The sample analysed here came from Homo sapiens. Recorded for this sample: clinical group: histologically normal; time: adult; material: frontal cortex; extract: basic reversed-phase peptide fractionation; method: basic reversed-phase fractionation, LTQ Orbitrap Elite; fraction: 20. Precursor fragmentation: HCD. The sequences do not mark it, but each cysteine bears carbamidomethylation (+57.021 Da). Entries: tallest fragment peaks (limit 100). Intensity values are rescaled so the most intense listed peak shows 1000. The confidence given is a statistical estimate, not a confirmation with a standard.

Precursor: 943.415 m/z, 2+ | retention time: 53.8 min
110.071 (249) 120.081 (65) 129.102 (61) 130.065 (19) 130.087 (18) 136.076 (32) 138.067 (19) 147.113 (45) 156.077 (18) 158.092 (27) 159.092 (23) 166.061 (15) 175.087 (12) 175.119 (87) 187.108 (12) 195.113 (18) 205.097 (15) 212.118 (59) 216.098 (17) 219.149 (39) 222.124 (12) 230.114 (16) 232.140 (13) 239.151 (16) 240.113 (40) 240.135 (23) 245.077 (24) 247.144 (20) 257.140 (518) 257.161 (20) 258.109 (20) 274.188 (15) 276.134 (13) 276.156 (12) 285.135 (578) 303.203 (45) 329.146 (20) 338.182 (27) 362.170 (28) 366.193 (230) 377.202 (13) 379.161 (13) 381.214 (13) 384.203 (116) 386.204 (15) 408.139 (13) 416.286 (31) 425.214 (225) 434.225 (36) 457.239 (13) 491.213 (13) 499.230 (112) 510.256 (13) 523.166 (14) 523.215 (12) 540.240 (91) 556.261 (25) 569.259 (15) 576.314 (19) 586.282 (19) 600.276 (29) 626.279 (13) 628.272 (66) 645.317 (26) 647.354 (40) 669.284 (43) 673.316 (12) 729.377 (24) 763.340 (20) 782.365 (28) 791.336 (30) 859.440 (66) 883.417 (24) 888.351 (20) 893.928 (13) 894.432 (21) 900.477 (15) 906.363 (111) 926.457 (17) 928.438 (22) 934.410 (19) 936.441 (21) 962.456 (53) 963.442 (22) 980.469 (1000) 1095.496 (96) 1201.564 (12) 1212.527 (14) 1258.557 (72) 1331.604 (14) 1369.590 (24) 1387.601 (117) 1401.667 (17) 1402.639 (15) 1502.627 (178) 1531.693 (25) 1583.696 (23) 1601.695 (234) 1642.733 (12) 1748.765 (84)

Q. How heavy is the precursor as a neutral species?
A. (m/z − 1.00728) × 2 = 1884.815 Da.

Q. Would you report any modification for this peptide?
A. No modifications to list.

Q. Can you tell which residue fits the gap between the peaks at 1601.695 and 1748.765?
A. The separation is 147.070, consistent with phenylalanine (F) at residue mass 147.068.

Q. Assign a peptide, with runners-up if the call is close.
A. HFVDEYDPTIEDSYR [near certain, 99%]

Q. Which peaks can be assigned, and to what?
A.
175.119	y1
338.182	y2
425.214	y3
540.240	y4
669.284	y5
782.365	y6
883.417	y7
980.469	y8
1095.496	y9
1258.557	y10
1387.601	y11
1502.627	y12
1601.695	y13
1748.765	y14
285.135	b2
384.203	b3
499.230	b4
628.272	b5
791.336	b6
906.363	b7
158.092	y1-NH3
523.215	y4-NH3
962.456	y8-H2O
963.442	y8-NH3
1369.590	y11-H2O
1583.696	y13-H2O
366.193	b3-H2O
888.351	b7-H2O
600.276	b10-H2O 2+
257.140	a2
763.340	a6
934.410	parent-H2O 2+
219.149	int. FV-CO
245.077	int. DE
247.144	int. FV
362.170	int. FVD
408.139	int. DEY
491.213	int. FVDE
523.166	int. DEYD
556.261	int. PTIED
110.071	imm(H)
120.081	imm(F)
136.076	imm(Y)

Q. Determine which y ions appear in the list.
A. y1, y2, y3, y4, y5, y6, y7, y8, y9, y10, y11, y12, y13 and y14.

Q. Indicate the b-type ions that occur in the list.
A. b2, b3, b4, b5, b6 and b7.